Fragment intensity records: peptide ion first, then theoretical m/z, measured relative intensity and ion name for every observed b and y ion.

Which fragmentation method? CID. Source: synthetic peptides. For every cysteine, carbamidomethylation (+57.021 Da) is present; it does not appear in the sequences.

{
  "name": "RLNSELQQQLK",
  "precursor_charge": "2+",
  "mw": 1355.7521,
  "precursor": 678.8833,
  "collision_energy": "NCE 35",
  "mz": [841.453, 600.310, 1097.570, 713.394, 1210.654, 969.511, 549.289, 485.259, 757.457, 516.314, 605.831, 260.197, 600.833, 644.373, 384.235, 421.230, 270.192, 388.255, 357.201, 471.267, 443.753, 1087.574, 973.531, 1200.658, 544.291, 886.499, 487.269],
  "ab": [9999, 6742, 6742, 6069, 6069, 5395, 4157, 2247, 2135, 1573, 1573, 1461, 1236, 1124, 1011, 1011, 787, 787, 674, 674, 562, 562, 449, 449, 337, 337, 112],
  "label": ["b7", "b5", "b9", "b6", "b10", "b8", "b9^2", "b8^2", "y6", "y4", "b10^2", "y2", "y10^2", "y5", "b3", "b7^2", "b2", "y3", "b6^2", "b4", "y7^2", "y9", "y8", "y10", "y9^2", "y7", "y8^2"]
}

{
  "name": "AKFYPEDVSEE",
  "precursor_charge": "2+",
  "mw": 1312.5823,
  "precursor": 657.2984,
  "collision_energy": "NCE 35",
  "mz": [804.326, 510.271, 950.462, 1166.536, 364.135, 1037.494, 583.772, 736.366, 851.393, 1114.458, 578.230, 607.324, 707.273, 967.389, 463.203, 621.780, 347.208, 277.103, 200.139, 475.735, 519.251],
  "ab": [9999, 6801, 3701, 1600, 1200, 1100, 1000, 800, 800, 700, 600, 600, 500, 500, 400, 400, 300, 200, 100, 100, 100],
  "label": ["y7", "b4", "b8", "b10", "y3", "b9", "b10^2", "b6", "b7", "y9", "y5", "b5", "y6", "y8", "y4", "y10^2", "b3", "y2", "b2", "b8^2", "b9^2"]
}

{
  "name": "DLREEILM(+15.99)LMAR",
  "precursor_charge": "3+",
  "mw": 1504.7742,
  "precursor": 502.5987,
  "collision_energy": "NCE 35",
  "mz": [490.281, 637.316, 565.300, 377.197, 756.389, 375.704, 435.240, 639.339, 319.162, 175.119, 643.305, 432.246, 189.102, 246.156, 378.698, 496.767, 869.473, 508.758, 750.400, 229.118, 561.288, 666.339, 385.219, 1016.508, 630.820, 514.262, 322.156, 257.635],
  "ab": [9999, 9189, 6620, 6215, 5947, 5810, 5000, 4460, 2973, 2297, 2297, 2027, 1892, 1892, 1892, 1892, 1892, 1351, 1351, 1216, 1081, 1081, 946, 946, 810, 540, 405, 270],
  "label": ["y4", "y5", "b9^2", "y3", "b6", "y6^2", "b7^2", "y10^2", "y5^2", "y1", "b5", "y7^2", "y3^2", "y2", "b6^2", "y8^2", "b7", "b8^2", "y6", "b2", "y9^2", "b11^2", "b3", "b8", "b10^2", "b4", "b5^2", "b4^2"]
}

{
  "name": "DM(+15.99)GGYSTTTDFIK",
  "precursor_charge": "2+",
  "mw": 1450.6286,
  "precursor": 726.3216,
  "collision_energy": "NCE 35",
  "mz": [912.467, 1189.573, 825.435, 540.176, 1075.531, 522.292, 623.340, 1132.552, 263.070, 1305.530, 377.113, 407.265, 627.208, 1045.378, 1192.446, 320.091, 668.808, 260.197, 829.303, 413.221, 930.351],
  "ab": [9999, 7597, 3899, 3100, 2800, 1899, 1700, 1500, 1200, 1100, 1000, 1000, 1000, 700, 500, 400, 400, 300, 300, 200, 200],
  "label": ["y8", "y11", "y7", "b5", "y9", "y4", "y5", "y10", "b2", "b12", "b4", "y3", "b6", "b10", "b11", "b3", "y12^2", "y2", "b8", "y7^2", "b9"]
}

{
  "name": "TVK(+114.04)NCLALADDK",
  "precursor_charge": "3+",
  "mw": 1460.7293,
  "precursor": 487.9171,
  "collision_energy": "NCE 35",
  "mz": [632.325, 415.713, 631.314, 561.288, 451.232, 448.204, 600.806, 201.123, 507.774, 262.140, 359.171, 443.261, 281.148, 377.167, 543.292, 316.666, 453.223, 510.245, 717.335, 373.208, 658.319, 745.409, 830.419, 901.456, 557.304, 680.848],
  "ab": [9999, 6298, 6098, 5200, 4699, 3200, 1200, 1100, 1100, 700, 700, 700, 600, 600, 500, 400, 400, 400, 400, 300, 300, 300, 300, 300, 200, 200],
  "label": ["y6", "b6^2", "y10^2", "y5", "b7^2", "y4", "b10^2", "b2", "b8^2", "y2", "b5^2", "b3", "y5^2", "y3", "b9^2", "y6^2", "y8^2", "y9^2", "b5", "y7^2", "b11^2", "y7", "b6", "b7", "b4", "y11^2"]
}

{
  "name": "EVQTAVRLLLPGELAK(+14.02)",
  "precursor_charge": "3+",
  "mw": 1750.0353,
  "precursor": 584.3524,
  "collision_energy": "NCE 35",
  "mz": [628.330, 562.364, 741.451, 761.969, 505.803, 611.898, 697.940, 371.229, 449.261, 531.314, 647.416, 1123.683, 1010.599, 529.262, 610.872, 854.535, 897.515, 229.118, 357.177, 474.292],
  "ab": [9999, 7201, 3100, 2600, 2400, 1899, 1000, 900, 600, 600, 500, 400, 300, 200, 200, 200, 200, 100, 100, 100],
  "label": ["b6", "y10^2", "y7", "y14^2", "b9^2", "y11^2", "y13^2", "y7^2", "b8^2", "y5", "y12^2", "b10", "b9", "b5", "b11^2", "y8", "b8", "b2", "b3", "y4"]
}

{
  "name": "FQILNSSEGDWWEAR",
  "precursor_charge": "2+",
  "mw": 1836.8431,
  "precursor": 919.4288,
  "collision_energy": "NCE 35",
  "mz": [1336.555, 747.357, 1222.512, 1135.480, 1449.639, 561.278, 1048.448, 1562.723, 389.218, 781.865, 375.199, 1091.500, 1277.580, 276.134, 616.345, 703.377, 1463.659, 502.302, 862.384, 1592.702, 790.409, 1663.739, 668.781, 725.323, 845.895, 976.473],
  "ab": [9999, 9799, 7402, 7001, 6801, 5497, 4099, 3899, 3601, 3501, 2600, 2400, 2300, 2199, 1800, 1800, 1800, 1700, 1700, 1700, 1000, 1000, 500, 500, 500, 500],
  "label": ["y11", "y5", "y10", "y9", "y12", "y4", "y8", "y13", "b3", "y13^2", "y3", "b10", "b11", "b2", "b5", "b6", "b12", "b4", "y6", "b13", "b7", "b14", "y11^2", "y12^2", "y14^2", "b9"]
}